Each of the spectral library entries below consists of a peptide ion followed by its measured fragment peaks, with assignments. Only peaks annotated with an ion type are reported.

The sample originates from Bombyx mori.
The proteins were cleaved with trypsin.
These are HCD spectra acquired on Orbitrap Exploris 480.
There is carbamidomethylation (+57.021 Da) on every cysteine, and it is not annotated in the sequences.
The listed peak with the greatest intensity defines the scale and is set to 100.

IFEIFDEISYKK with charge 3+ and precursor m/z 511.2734
215.139|90 internal-EI-CO
225.125|7 internal-EI-H2O
233.165|100 a(2)
235.108|6 internal-FD-CO
243.134|18 internal-EI
245.078|15 internal-DE
249.124|61 internal-FE-CO
257.199|5 y(2)-H2O
261.160|37 b(2)
263.104|20 internal-FD
275.208|28 y(2)
277.119|80 internal-FE
292.167|19 internal-YK
358.163|5 internal-DEI
372.191|8 b(3)-H2O
375.216|5 y(6)-H2O++
376.188|5 internal-IFD
379.200|7 internal-SYK
390.203|32 b(3)
392.145|17 internal-FDE
438.272|18 y(3)
505.233|14 internal-EIFD
515.269|18 y(8)++
525.305|55 y(4)
571.809|9 y(9)++
627.326|7 y(10)-H2O++
638.390|19 y(5)
749.423|10 y(6)-H2O
767.433|25 y(6)
864.452|7 y(7)-H2O
882.461|59 y(7)
1011.507|5 y(8)-H2O
1029.529|82 y(8)
1142.612|25 y(9)
1271.653|5 y(10)
Certainty: secure

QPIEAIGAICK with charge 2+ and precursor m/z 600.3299
129.103|100 y(1)-H2O
130.087|62 y(1)-NH3
133.043|32 imm C(cam)
147.113|85 y(1)
208.108|29 b(2)-H2O
209.092|31 b(2)-NH3
289.135|19 y(2)-H2O
307.144|89 y(2)
420.230|21 y(3)
548.287|54 y(5)
591.324|42 p-H2O++
661.377|28 y(6)
732.411|35 y(7)
762.418|56 b(8)-H2O
861.455|23 y(8)
875.505|32 b(9)-H2O
Certainty: secure

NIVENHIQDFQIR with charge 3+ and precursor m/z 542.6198
158.093|6 y(1)-NH3
175.119|35 y(1)
200.140|100 a(2)
201.124|19 internal-VE-CO
228.135|15 b(2)
229.119|8 internal-VE
252.109|11 internal-NH
288.204|6 y(2)
363.142|7 internal-ENH-H2O
381.153|10 internal-ENH
416.260|5 y(3)
480.223|12 internal-VENH
528.784|20 y(8)++
563.332|30 y(4)
585.805|10 y(9)++
641.321|10 y(10)-H2O++
650.327|8 y(10)++
678.359|19 y(5)
691.351|7 y(11)-NH3++
699.861|19 y(11)++
789.392|8 y(6)-NH3
806.417|65 y(6)
919.503|44 y(7)
1056.563|9 y(8)
1170.602|5 y(9)
Certainty: secure

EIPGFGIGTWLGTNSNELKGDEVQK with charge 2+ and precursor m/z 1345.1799
215.140|37 a(2)
257.162|29 y(2)-H2O
258.145|26 y(2)-NH3
275.173|24 y(2)
302.151|27 internal-PGF
359.173|59 internal-PGFG
374.243|18 y(3)
472.258|45 internal-PGFGI
503.285|28 y(4)
529.276|19 internal-PGFGIG
601.299|19 b(6)
675.334|58 y(6)
714.385|15 b(7)
786.408|20 y(7)-NH3
803.429|34 y(7)
816.411|14 y(15)++
916.518|20 y(8)
1215.613|59 y(23)-NH3++
1224.128|30 y(23)++
1246.637|16 y(11)
1247.636|17 y(11) 13C
1518.745|65 y(14)
1519.747|100 y(14) 13C
1631.836|34 y(15)
1632.830|52 y(15) 13C
1817.909|17 y(16)
1975.983|25 y(18)
Certainty: secure